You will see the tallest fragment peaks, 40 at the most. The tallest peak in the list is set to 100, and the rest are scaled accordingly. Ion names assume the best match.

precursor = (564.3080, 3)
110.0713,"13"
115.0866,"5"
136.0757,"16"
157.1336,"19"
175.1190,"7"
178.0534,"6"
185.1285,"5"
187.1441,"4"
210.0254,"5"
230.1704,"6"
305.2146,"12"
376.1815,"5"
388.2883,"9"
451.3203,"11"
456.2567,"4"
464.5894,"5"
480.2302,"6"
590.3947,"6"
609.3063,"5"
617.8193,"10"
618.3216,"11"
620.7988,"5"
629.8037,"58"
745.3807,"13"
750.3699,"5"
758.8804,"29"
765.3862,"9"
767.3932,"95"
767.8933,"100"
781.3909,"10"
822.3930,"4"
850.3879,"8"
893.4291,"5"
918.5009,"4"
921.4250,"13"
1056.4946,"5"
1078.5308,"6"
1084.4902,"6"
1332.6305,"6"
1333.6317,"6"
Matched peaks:
136.0757: immonium Y
157.1336: a_2
185.1285: b_2
305.2146: cleaved tag
451.3203: y_1
456.2567: b_4
464.5894: y_8+++
590.3947: y_2-NH3
620.7988: b_10++
745.3807: y_9-NH3++
822.3930: a_7
850.3879: b_7
893.4291: a_8
921.4250: b_8
1056.4946: a_9
1084.4902: b_9
Proposed sequence: ALDRC[Carbamidomethyl]YAAYRK[TMTpro] (0.99)
Modified residues: carbamidomethylation on C5 and a TMTpro tag on K11; Formula: C68[13C]7H120N20[15N]2O20S; Theoretical neutral mass: 1689.8945 Da; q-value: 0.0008; From protein: Hydroxymethylglutaryl-CoA synthase, mitochondrial (Hmgcs2, P54869); Protein positions: 265-275; Precursor neutral mass: 1689.902 Da; Residues whose order the peaks leave open: A1-L2, C5-A7

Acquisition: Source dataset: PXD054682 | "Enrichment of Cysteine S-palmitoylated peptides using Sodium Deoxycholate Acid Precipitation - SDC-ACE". Species in the dataset: Acyrthosiphon pisum and Mus musculus. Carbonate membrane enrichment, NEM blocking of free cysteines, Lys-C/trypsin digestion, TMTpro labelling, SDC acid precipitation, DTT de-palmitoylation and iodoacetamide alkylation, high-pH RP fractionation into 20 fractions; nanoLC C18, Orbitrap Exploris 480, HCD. Recorded for this sample: material: tissue membrane protein fraction (pooled TMT mix of six tissues); tmt channels: kidney, heart, brain, liver, brown adipose tissue, white adipose tissue (2 replicates each), tissue mixture; extract: SDC-ACE enriched de-palmitoylated peptides; method: TMTpro labelling, high pH RP fractionation, Orbitrap Exploris 480, HCD; fraction: high pH fraction 04. Proteins were cut into peptides with trypsin. Note that fragmentation was by HCD.